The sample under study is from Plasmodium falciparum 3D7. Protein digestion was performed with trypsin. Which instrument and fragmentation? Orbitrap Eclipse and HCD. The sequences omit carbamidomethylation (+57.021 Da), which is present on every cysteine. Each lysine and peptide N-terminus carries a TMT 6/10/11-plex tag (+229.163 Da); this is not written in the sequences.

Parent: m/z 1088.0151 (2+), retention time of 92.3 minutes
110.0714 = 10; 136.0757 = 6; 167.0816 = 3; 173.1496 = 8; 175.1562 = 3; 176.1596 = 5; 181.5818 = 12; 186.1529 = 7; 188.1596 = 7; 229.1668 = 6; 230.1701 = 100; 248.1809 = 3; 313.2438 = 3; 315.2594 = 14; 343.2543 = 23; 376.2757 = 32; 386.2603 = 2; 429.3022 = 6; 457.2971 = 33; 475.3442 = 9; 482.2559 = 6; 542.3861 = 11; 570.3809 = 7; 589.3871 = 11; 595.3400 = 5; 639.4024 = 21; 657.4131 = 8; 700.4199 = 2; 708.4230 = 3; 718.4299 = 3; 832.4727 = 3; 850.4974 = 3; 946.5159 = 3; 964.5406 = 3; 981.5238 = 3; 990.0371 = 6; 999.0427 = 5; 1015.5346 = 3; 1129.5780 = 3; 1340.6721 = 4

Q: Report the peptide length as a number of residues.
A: 14 residues long.

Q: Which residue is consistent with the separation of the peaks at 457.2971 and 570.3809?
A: The two peaks differ by 113.0838; this matches leucine or isoleucine (L/I), residue mass 113.0841.

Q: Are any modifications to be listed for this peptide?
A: Yes, this peptide has phosphorylation on S4 and phosphorylation on S8.

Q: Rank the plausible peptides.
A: LNIS[Phospho]PNNS[Phospho]NNENVK - very high

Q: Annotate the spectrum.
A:
tag ion: 230.1701
a1: 315.2594
b1: 343.2543
y1: 376.2757
a2: 429.3022
b2: 457.2971
y2: 475.3442
a3: 542.3861
b3: 570.3809
y3: 589.3871
b4-H3PO4: 639.4024
y4-H2O: 700.4199
y4: 718.4299
y5: 832.4727
b6-H3PO4: 850.4974
y6: 946.5159
b7-H3PO4: 964.5406
y7-H3PO4: 1015.5346
y8-H3PO4: 1129.5780
y10-H3PO4: 1340.6721

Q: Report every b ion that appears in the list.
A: b1, b2 and b3.